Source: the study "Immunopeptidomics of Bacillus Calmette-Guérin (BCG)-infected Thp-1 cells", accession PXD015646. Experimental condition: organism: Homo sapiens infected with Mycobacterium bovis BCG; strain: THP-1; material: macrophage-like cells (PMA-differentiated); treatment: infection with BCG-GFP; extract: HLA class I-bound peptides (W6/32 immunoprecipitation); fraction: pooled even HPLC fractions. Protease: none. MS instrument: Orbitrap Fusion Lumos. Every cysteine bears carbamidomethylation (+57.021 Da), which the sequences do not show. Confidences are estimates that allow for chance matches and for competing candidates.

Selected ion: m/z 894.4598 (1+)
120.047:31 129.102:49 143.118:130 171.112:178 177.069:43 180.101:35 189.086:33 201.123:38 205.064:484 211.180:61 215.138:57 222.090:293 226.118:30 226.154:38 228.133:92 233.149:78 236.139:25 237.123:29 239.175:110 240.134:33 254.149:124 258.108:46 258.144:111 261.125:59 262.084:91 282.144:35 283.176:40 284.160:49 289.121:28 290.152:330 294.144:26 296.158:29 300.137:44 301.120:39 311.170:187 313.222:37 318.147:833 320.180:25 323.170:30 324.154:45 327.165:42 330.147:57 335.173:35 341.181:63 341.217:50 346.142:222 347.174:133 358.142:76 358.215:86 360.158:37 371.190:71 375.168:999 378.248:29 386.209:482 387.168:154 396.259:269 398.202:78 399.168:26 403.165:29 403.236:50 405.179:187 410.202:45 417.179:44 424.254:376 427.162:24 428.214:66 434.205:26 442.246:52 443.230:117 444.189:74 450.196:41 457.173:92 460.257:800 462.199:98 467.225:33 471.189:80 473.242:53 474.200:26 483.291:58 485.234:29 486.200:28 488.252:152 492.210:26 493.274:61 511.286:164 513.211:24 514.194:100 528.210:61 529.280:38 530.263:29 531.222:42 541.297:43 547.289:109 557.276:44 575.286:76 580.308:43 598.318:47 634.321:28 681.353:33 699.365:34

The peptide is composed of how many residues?
Peptide length = 9 residues.

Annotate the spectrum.
233.15 = y2, 320.18 = y3, 171.11 = b2, 318.15 = b3, 375.17 = b4, 488.25 = b5, 575.29 = b6, 215.14 = y2-H2O, 254.15 = b3-CH4SO, 311.17 = b4-CH4SO, 424.25 = b5-CH4SO, 511.29 = b6-CH4SO, 557.28 = b6-H2O, 598.32 = b7-CH4SO, 699.37 = b8-CH4SO, 143.12 = a2, 290.15 = a3, 347.17 = a4, 460.26 = a5, 547.29 = a6, 240.13 = int GIS-H2O, 258.14 = int GIS, 405.18 = int M(ox)GIS

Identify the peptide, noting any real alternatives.
GLM(ox)GISSTL
Match confidence: 0.99